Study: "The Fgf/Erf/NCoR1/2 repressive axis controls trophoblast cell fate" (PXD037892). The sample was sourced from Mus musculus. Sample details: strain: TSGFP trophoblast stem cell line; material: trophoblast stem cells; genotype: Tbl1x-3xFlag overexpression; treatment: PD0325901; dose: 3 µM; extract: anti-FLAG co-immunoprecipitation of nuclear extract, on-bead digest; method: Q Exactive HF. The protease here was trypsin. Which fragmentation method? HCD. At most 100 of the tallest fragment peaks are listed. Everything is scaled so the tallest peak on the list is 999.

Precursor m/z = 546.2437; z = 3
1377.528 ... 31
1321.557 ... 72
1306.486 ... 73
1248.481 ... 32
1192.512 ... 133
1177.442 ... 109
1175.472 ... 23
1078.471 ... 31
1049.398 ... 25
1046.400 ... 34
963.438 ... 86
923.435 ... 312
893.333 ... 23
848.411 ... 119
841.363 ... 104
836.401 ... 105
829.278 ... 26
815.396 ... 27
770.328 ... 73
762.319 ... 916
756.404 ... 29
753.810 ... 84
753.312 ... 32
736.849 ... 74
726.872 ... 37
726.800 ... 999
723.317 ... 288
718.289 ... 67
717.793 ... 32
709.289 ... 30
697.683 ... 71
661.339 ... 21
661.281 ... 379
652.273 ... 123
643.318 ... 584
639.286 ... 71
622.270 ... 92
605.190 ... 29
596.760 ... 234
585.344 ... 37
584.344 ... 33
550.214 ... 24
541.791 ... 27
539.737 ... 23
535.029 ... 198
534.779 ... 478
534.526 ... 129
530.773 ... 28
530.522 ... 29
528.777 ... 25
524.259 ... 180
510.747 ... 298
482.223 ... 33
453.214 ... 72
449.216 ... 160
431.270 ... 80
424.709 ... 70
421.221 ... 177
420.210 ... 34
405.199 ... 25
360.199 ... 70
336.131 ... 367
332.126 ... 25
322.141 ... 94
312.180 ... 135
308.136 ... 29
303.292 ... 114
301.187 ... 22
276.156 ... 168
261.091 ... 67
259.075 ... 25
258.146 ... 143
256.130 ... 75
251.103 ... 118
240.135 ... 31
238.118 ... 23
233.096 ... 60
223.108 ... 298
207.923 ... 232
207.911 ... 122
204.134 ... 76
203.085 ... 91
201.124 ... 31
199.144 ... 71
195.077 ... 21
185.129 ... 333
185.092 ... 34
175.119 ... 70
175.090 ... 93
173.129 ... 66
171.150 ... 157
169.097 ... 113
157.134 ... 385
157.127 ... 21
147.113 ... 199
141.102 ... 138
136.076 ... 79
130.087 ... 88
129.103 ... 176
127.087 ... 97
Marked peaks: 129.103 (y1-H2O), 130.087 (y1-NH3), 147.113 (y1), 157.134 (a2), 185.129 (b2), 258.146 (y2-H2O), 276.156 (y2), 332.126 (internal-AME), 405.199 (y3), 424.709 (y7(2+)), 482.223 (y8(2+)), 539.737 (y9(2+)), 596.760 (y10(2+)), 652.273 (y11-H2O(2+)), 661.281 (y11(2+)), 717.793 (y12-H2O(2+)), 718.289 (y12-NH3(2+)), 726.800 (y12(2+)), 753.312 (y13-H2O(2+)), 753.810 (y13-NH3(2+)), 762.319 (y13(2+)), 848.411 (y7), 963.438 (y8), 1078.471 (y9), 1192.512 (y10), 1321.557 (y11)
Candidates, best first:
1. IAMENDDGRTEEEK - almost certain
Mods: none; Formula: C64H105N19O29S; Share of listed intensity explained: 40%; Bonds covered: 10 of 13; Source protein: Ataxin-2-like protein (Atxn2l, Q7TQH0); Residues: 311-324; Protein's organism: Mus musculus